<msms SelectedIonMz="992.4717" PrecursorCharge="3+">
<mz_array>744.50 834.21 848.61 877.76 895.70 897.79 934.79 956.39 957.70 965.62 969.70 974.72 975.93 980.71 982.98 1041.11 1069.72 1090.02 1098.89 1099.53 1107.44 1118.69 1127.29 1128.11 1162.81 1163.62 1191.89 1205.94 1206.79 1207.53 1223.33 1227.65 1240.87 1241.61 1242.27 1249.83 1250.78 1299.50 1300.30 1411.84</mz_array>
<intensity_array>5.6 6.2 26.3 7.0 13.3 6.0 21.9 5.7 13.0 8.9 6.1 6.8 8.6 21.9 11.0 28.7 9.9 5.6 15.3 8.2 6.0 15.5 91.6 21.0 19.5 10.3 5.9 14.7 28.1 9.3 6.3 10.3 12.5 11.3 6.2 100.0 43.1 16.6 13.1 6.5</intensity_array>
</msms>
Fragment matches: [(956.39, "y10"), (1069.72, "y11 +I"), (848.61, "y17(2+)"), (934.79, "y19(2+) +GD"), (1041.11, "y21(2+) +VN"), (1098.89, "y22(2+) +D"), (1127.29, "y23(2+) +G"), (1162.81, "y24(2+) +A"), (1205.94, "y25(2+) +S"), (1249.83, "y26(2+) +S"), (1299.50, "y27(2+) +V"), (895.70, "y28(3+) +S")]
Best hit: SGFSVSSAGDVNGDGLDDLIIGAHSANNTGK
Match probability: 90%
Mods: none | Elemental formula: C123H195N37O49 | Error: +1.0 ppm | Share of listed intensity explained: 53% | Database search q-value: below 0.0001 | Order taken from the database: S1-F3, V11-N12, G13-D14, G15-I20, G22-K31

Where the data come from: The study covers Bathymodiolus thermophilus and Bathymodiolus azoricus. Conditions of this sample: material: gill tissue. Digest: trypsin. Expect fragment mass errors of up to 0.5 m/z.